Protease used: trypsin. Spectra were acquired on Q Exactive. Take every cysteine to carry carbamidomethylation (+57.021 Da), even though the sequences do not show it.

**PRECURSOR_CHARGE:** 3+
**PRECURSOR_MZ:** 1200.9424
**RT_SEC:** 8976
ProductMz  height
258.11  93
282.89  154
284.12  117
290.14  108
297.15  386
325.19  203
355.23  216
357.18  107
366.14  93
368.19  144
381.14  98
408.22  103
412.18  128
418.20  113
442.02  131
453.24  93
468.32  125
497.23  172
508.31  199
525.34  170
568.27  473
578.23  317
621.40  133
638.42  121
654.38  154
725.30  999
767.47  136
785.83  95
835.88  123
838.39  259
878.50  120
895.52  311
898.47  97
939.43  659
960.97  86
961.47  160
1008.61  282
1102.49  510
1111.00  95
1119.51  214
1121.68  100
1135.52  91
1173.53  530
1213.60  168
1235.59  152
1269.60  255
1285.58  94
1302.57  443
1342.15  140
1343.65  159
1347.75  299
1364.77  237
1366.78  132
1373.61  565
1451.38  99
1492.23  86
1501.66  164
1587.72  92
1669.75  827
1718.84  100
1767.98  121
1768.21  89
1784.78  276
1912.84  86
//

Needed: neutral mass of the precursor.
It is 3599.805 Da, since (m/z − 1.00728) × 3 gives that value.

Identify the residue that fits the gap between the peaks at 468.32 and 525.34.
The match is glycine (G): gap 57.02, residue mass 57.02.

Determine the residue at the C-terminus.
Residue: arginine (R).

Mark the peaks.
290.14 [y2 +DR], 418.20 [y3 +Q], 578.23 [y4 +C], 725.30 [y5 +F], 838.39 [y6 +I], 939.43 [y7 +T], 1102.49 [y8 +Y], 1173.53 [y9 +A], 1302.57 [y10 +E], 1373.61 [y11 +A], 1501.66 [y12 +Q], 1669.75 [y14 +PA], 1784.78 [y15 +D], 1912.84 [y16 +Q], 355.23 [b3 +QIL], 468.32 [b4 +L], 525.34 [b5 +G], 638.42 [b6 +I], 895.52 [b8 +QE], 1008.61 [b9 +L], 1121.68 [b10 +L], 1364.77 [b12 +NE], 508.31 [b5-NH3], 621.40 [b6-NH3], 878.50 [b8-NH3], 1347.75 [b12-NH3], 258.11 [int. QE], 284.12 [int. DPA], 297.15 [int. PAQ], 325.19 [int. PNI], 357.18 [int. LNE], 368.19 [int. PAQA], 412.18 [int. QDPA], 453.24 [int. PNIQ], 497.23 [int. PAQAE], 568.27 [int. PNIQD]

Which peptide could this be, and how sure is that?
- QILLGIQELLNEPNIQDPAQAEAYTIFCQDR, probability 99%

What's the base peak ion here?
At m/z 725.30 the ion is y5, which denotes the last 5 residues (FCQDR), charge 1+.

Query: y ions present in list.
y2, y3, y4, y5, y6, y7, y8, y9, y10, y11, y12, y14, y15 and y16.

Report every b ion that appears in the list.
b3, b4, b5, b6, b8, b9, b10 and b12.